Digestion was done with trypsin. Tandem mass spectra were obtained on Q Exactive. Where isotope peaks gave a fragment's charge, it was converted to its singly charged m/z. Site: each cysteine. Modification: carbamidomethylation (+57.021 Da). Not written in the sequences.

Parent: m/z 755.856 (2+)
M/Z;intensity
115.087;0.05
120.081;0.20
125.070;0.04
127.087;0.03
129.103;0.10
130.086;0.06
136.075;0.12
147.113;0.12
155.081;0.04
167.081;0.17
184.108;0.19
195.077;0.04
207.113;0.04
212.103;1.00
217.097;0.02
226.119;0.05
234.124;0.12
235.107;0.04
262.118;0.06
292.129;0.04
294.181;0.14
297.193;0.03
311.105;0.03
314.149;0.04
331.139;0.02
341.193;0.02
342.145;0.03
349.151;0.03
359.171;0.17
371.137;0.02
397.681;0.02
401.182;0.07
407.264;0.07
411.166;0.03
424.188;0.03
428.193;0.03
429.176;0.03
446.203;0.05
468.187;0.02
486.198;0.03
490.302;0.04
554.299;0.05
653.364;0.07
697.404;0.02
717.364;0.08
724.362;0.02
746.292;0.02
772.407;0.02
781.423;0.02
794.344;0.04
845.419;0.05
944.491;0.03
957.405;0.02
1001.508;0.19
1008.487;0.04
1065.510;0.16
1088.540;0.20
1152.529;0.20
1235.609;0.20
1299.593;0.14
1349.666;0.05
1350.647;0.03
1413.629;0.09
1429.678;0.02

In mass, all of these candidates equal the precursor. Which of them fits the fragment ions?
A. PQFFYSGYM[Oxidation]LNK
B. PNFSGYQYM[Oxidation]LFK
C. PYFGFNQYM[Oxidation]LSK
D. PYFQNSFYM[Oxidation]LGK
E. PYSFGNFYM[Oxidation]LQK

B.

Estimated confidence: 99%
What each peak is: 120.081 imm. F, 129.103 y1-H2O, 130.086 y1-NH3, 136.075 imm. Y, 147.113 y1, 184.108 a2, 195.077 b2-NH3, 207.113 internal FS-CO, 212.103 b2, 217.097 internal FS-H2O, 234.124 internal NF-CO, 235.107 internal FS, 262.118 internal NF, 292.129 internal YQ, 294.181 y2, 311.105 internal YM[Oxidation], 331.139 internal NFS-H2O, 342.145 b3-NH3, 349.151 internal NFS, 359.171 b3, 407.264 y3, 424.188 internal YM[Oxidation]L, 428.193 b4-H2O, 429.176 b4-NH3, 446.203 b4, 486.198 b5-NH3, 490.302 y4-CH4SO, 554.299 y4, 653.364 y5-CH4SO, 717.364 y5, 781.423 y6-CH4SO, 794.344 b7, 845.419 y6, 944.491 y7-CH4SO, 957.405 b8, 1001.508 y8-CH4SO, 1008.487 y7, 1065.510 y8, 1088.540 y9-CH4SO, 1152.529 y9, 1235.609 y10-CH4SO, 1299.593 y10